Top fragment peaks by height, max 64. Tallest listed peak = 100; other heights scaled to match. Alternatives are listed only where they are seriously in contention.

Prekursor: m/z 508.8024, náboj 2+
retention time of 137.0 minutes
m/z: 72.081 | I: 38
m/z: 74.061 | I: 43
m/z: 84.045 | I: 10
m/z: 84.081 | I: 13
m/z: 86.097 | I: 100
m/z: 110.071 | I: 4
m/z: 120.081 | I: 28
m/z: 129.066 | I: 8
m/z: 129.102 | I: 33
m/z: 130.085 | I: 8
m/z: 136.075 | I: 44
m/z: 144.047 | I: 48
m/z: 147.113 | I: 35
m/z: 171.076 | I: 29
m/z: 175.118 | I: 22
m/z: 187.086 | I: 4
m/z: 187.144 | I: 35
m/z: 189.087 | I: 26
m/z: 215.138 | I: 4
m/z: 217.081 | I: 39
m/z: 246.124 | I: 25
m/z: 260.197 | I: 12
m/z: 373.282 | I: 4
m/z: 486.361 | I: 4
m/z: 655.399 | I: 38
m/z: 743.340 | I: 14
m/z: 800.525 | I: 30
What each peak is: {"y1": 147.113, "y2": 260.197, "y3": 373.282, "y4": 486.361, "y7": 800.525, "b2": 217.081, "y1-H2O": 129.102, "y1-NH3": 130.085, "a1": 74.061, "a2": 189.087, "immonium K-NH3": 84.081, "immonium L/I": 86.097}
Peptide: TDSNLLLLK
Certainty: very high, 99%
Modified residues: none
Calculated monoisotopic mass: 1015.5914 Da
Mass error: -1.1 ppm
Share of listed intensity explained: 50%
Cleavages seen: 5 of 8
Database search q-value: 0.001
Source protein: Peptidase (PP_4583, Q88E83)
Organism: Pseudomonas putida
Measured neutral mass: 1015.590 Da

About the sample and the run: The sample was obtained from Pseudomonas putida KT2440. Experimental condition: strain: PaW85 (KT2440 isogenic); material: whole cells; genotype: truA deletion; medium: M9 glucose + casamino acids; time: mid-log phase. enzyme=trypsin. Recorded on LTQ Orbitrap XL.